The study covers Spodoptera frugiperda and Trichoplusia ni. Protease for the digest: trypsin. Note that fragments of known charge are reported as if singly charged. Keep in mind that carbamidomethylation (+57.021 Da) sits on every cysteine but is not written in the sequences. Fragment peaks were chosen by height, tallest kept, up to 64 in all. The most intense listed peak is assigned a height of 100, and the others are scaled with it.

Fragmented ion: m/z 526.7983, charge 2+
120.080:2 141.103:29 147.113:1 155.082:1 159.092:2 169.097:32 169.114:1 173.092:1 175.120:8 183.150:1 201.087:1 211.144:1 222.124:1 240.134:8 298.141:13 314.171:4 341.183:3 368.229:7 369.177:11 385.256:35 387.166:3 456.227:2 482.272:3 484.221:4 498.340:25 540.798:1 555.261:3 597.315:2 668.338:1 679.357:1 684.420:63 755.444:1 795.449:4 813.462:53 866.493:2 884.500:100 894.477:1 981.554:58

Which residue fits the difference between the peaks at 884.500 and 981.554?
A residue mass of 97.053, that of proline (P), matches the observed gap of 97.054.

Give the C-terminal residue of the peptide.
Arginine [R].

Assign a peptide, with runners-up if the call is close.
  APAEWLPIR [very strong, 99%]

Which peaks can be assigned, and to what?
175.120 y1+, 385.256 y3+, 498.340 y4+, 684.420 y5+, 813.462 y6+, 884.500 y7+, 981.554 y8+, 169.097 b2+, 240.134 b3+, 369.177 b4+, 555.261 b5+, 668.338 b6+, 368.229 y3-NH3+, 795.449 y6-H2O+, 866.493 y7-H2O+, 482.272 y8-H2O++, 222.124 b3-H2O+, 141.103 a2+, 341.183 a4+, 173.092 internal AE-CO, 183.150 internal LP-CO, 201.087 internal AE, 211.144 internal LP, 298.141 internal PAE, 387.166 internal AEW, 484.221 internal PAEW, 159.092 Imm-W

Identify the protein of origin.
Proteasome activator complex subunit 4B-like (LOC113498779, A0A7E5W289, Trichoplusia ni), residues 785 to 793.

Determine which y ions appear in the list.
y1, y3, y4, y5, y6, y7 and y8.

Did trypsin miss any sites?
No, none.